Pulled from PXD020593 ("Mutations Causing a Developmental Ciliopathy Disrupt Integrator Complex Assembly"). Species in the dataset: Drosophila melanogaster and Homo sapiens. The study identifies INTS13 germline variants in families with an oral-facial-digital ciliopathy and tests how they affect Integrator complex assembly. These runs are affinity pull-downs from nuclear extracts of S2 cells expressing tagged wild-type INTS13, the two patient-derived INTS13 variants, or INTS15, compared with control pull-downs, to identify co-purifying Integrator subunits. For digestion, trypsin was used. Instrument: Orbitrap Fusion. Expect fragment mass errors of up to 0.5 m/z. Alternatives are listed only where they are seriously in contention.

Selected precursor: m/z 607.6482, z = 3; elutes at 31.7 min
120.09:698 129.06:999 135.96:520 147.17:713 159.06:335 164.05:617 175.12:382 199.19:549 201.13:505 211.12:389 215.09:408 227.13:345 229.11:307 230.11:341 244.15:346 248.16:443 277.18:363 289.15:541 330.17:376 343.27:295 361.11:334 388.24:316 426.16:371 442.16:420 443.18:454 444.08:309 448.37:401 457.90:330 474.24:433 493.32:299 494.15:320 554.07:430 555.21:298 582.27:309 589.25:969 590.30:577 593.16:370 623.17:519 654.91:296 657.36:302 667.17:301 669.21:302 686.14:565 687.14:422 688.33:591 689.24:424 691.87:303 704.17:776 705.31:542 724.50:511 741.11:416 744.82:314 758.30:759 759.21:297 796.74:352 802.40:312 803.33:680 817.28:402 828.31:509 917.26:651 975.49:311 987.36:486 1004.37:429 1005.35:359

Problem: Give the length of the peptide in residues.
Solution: 16 residues long.

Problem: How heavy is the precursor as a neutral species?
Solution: The m/z less the proton mass (1.00728), all multiplied by 3, is 1819.923 Da.

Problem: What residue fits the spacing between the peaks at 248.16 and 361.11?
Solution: Taking the difference yields 112.95, in agreement with leucine or isoleucine (L/I), residue mass 113.08.

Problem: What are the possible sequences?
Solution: DKLMDTLSNDVDLLTK, 0.99

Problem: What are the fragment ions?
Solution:
147.17  y1
248.16  y2
361.11  y3
474.24  y4
589.25  y5
688.33  y6
803.33  y7
1004.37  y9
667.17  y12++
704.17  b6
817.28  b7
129.06  y1-H2O
343.27  y3-H2O

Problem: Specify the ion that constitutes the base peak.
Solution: Assignment for m/z 129.06: y1-H2O, i.e. the last residue (K), charge 1+ after loss of water.

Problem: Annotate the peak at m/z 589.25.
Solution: Ion y5 is the peak at m/z 589.25: the last 5 residues (DLLTK), charge 1+.